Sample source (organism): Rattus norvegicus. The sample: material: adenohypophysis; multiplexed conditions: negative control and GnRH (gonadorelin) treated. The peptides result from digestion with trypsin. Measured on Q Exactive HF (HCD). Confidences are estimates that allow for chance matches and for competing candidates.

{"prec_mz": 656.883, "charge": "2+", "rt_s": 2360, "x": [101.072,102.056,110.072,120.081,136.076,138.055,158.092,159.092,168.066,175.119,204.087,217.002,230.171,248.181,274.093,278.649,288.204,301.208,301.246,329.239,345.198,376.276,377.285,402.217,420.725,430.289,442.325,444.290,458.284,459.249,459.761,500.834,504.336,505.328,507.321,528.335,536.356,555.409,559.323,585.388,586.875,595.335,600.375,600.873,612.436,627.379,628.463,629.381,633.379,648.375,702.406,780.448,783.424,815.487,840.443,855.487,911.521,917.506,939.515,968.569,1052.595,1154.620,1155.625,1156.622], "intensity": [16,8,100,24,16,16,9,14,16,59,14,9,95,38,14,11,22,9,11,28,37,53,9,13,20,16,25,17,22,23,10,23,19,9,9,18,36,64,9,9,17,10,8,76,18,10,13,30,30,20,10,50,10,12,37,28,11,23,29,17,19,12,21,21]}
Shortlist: {"(tmt)-DLPFIVSHR": "99%"}
Molecular formula: C58[13C]4H98N15[15N]O15
Calculated monoisotopic mass: 1311.7502 Da
Share of listed intensity explained: 30%
Bonds covered: 5 of 8
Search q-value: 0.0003
From protein: Tripeptidyl-peptidase 2 (Tpp2, Q64560)
Protein positions: 905-913
Precursor neutral mass: 1311.751 Da
Residues the ladder does not order: P3-F4, V6-H8
Fragment assignments: imm. H at 110.072 | imm. F at 120.081 | y1-NH3 at 158.092 | y1 at 175.119 | cleaved tag at 230.171 | b1 at 345.198 | a2 at 430.289 | b2 at 458.284 | precursor-NH3²⁺ at 648.375 | b4 at 702.406 | b5 at 815.487 | y7 at 855.487 | y8 at 968.569
Another precursor seems to contribute: (tmt)-GDGPVQGVIHFEQK(tmt) [z=3] - y1 at 376.276 | b2 at 402.217 | y2 at 504.336 | y3 at 633.379 | y4 at 780.448 | b6 at 783.424 | b7 at 840.443 | y5 at 917.506 | b8 at 939.515 | b9 at 1052.595